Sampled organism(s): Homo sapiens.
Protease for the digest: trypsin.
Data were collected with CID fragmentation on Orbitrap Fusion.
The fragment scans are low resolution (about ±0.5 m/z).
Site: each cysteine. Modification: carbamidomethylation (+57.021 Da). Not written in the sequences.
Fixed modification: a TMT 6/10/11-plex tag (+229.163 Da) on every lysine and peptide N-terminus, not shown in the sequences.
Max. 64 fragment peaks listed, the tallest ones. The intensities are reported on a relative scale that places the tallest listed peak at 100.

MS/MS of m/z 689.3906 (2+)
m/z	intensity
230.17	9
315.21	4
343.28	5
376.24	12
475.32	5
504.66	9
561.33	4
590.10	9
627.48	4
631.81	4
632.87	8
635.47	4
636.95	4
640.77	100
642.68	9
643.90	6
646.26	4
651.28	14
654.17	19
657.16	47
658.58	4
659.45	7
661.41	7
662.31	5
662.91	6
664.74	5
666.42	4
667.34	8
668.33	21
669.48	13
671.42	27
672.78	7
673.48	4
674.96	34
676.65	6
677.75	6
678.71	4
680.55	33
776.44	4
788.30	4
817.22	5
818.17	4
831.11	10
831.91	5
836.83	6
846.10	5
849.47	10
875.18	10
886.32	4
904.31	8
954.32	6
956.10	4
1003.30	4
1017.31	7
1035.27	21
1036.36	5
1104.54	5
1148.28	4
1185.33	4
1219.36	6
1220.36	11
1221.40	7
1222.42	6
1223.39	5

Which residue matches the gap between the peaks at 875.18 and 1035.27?
Peak-to-peak difference 160.09; matches cysteine (C) with carbamidomethylation, residue mass 160.03.

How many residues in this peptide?
Length: 10 residues.

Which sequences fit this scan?
ICSVSQISVR (confidence 99%)

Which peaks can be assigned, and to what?
- 590.10: b3
- 680.55: prec-18^2+
- 788.30: y7
- 875.18: y8
- 886.32: b6-18
- 904.31: b6
- 1035.27: y9
- 1036.36: y9 isotope

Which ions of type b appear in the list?
b3 and b6.

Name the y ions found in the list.
y7, y8 and y9.

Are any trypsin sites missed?
There are none.